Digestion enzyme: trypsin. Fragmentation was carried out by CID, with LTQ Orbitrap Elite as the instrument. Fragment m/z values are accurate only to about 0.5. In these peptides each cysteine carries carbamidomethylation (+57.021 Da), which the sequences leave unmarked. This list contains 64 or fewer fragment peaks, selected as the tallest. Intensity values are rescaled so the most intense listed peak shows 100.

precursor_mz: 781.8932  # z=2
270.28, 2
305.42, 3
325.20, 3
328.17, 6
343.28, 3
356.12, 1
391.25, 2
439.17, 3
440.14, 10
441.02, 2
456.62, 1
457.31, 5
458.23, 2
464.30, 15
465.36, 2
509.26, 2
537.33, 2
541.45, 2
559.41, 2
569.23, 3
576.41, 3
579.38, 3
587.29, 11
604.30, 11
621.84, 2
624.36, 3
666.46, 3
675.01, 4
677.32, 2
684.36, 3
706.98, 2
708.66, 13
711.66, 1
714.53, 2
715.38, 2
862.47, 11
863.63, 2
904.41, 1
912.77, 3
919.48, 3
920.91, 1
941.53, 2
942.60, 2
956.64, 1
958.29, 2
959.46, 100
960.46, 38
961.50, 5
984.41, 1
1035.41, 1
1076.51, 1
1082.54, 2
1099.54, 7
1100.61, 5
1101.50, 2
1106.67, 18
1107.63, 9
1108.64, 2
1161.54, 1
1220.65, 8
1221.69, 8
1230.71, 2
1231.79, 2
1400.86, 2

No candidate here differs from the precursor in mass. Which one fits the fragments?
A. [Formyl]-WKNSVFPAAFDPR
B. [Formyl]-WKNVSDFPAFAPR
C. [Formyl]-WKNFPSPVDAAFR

Answer: C ([Formyl]-WKNFPSPVDAAFR).

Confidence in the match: high
Annotated peaks:
464.30: y4
579.38: y5
862.47: y8
959.46: y9
1106.67: y10
1220.65: y11
675.01: y12^2
343.28: b2
457.31: b3
604.30: b4
1099.54: b9
941.53: y9-18
325.20: b2-18
439.17: b3-18
440.14: b3-17
587.29: b4-17
684.36: b5-17
576.41: a4
441.02: b3-17 iso1
458.23: b3 iso1
465.36: y4 iso1
863.63: y8 iso1
960.46: y9 iso1
1100.61: b9 iso1
1107.63: y10 iso1